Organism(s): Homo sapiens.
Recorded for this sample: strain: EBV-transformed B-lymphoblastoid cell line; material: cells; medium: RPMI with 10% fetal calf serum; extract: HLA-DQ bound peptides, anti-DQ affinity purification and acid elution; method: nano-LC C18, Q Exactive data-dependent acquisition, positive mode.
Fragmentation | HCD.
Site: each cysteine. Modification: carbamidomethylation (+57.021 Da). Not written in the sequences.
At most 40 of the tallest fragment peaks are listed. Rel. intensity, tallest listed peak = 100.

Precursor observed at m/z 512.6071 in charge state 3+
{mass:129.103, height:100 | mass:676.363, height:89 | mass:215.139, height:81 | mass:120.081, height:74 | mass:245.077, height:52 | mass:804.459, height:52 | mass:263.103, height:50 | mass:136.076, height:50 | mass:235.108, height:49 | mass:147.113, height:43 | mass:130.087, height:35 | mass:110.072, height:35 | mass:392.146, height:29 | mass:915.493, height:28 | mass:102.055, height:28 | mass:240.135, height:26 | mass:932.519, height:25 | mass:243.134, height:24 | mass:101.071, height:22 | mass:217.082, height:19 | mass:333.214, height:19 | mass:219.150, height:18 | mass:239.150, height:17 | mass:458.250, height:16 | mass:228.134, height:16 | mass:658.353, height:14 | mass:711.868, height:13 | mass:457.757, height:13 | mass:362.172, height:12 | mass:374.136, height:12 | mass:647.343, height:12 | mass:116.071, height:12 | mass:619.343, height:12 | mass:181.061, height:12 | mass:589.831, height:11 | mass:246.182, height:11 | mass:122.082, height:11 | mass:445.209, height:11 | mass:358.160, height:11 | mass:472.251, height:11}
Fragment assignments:
129.103: y1-H2O
676.363: y7
215.139: a2
120.081: immonium F
245.077: internal ED
804.459: y8
263.103: internal DF
235.108: internal DF-CO
147.113: y1
130.087: y1-NH3
392.146: internal EDF
915.493: y9-NH3
102.055: immonium E
932.519: y9
243.134: b2
101.071: immonium Q
217.082: internal ED-CO
333.214: y3
458.250: y9-NH3²⁺
228.134: internal VQ
658.353: y7-H2O
711.868: y13²⁺
457.757: y9-H2O²⁺
362.172: internal DFV
374.136: internal EDF-H2O
647.343: y12²⁺
619.343: y6
589.831: y11²⁺
246.182: y2
358.160: b3
Possible sequences:
* IEDFVQKGSAQSVK [confident, 99%]
Modifications: none; Formula: C67H110N18O23; Calculated mass: 1534.7991 Da; Precursor mass error: +0.2 ppm; Explained intensity: 83%